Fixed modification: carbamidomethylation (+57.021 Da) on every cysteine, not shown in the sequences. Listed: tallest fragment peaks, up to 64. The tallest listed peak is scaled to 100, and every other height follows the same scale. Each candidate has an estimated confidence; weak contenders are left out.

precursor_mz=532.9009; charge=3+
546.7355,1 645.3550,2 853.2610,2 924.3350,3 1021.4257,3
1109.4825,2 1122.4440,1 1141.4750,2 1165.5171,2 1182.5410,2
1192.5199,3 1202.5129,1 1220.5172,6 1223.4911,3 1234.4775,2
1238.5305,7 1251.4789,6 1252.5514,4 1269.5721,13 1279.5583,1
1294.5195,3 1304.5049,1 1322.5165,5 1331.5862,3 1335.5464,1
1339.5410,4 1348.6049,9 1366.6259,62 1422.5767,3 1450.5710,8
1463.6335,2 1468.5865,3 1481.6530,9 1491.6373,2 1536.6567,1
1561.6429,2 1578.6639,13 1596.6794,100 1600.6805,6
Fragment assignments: -
Possible sequences: unidentified
Observed mass: 1595.681 Da

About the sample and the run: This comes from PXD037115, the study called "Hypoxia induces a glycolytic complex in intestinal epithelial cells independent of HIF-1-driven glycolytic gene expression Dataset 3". The sample under study is from Homo sapiens. Proteins were proteolysed with trypsin. Spectra from Q Exactive. Multiply charged fragments may be listed at their singly charged m/z, since the data were charge-deconvoluted.